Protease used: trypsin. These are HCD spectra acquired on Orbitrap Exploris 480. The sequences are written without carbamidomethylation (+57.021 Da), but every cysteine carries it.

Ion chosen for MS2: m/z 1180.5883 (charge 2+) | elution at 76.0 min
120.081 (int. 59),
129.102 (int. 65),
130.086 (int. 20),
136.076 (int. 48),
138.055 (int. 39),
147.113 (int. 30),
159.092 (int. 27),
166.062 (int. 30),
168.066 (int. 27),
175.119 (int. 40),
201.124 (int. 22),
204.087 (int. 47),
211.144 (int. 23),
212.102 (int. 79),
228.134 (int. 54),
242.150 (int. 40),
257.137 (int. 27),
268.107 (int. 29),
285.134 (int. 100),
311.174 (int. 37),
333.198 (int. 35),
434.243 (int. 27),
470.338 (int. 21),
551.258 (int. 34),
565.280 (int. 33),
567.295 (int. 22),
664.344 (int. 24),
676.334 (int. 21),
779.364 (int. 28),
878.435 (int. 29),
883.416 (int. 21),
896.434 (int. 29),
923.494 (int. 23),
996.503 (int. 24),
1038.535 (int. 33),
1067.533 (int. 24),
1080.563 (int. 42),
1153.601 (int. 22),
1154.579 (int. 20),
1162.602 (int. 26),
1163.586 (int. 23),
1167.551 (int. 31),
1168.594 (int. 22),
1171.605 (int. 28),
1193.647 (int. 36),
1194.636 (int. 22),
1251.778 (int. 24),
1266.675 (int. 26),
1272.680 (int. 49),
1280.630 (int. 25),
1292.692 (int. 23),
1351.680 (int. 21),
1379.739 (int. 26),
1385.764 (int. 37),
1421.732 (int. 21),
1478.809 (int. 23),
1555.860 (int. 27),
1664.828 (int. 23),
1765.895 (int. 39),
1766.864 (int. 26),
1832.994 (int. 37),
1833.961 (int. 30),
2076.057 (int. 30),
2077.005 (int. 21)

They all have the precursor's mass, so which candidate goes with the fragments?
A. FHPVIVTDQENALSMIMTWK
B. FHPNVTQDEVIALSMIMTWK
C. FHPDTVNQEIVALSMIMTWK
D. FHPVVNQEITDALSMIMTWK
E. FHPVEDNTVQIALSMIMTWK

Chosen: B (FHPNVTQDEVIALSMIMTWK). Counting the matched b and y ions gives 13 for A, 18 for B, 14 for C, 12 for D and 14 for E.

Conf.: 0.99
Interpreted peaks: 120.081 (imm. F), 129.102 (y1-H2O), 130.086 (y1-NH3), 147.113 (y1), 159.092 (imm. W), 257.137 (a2), 285.134 (b2), 311.174 (internal PNV), 333.198 (y2), 434.243 (y3), 565.280 (y4), 676.334 (b12^2), 878.435 (y7-H2O), 896.434 (y7), 1038.535 (y18^2), 1080.563 (y9), 1167.551 (b10), 1171.605 (precursor-H2O^2), 1193.647 (y10), 1280.630 (b11), 1292.692 (y11), 1351.680 (b12), 1421.732 (y12), 1664.828 (y14), 1765.895 (y15), 2076.057 (y18)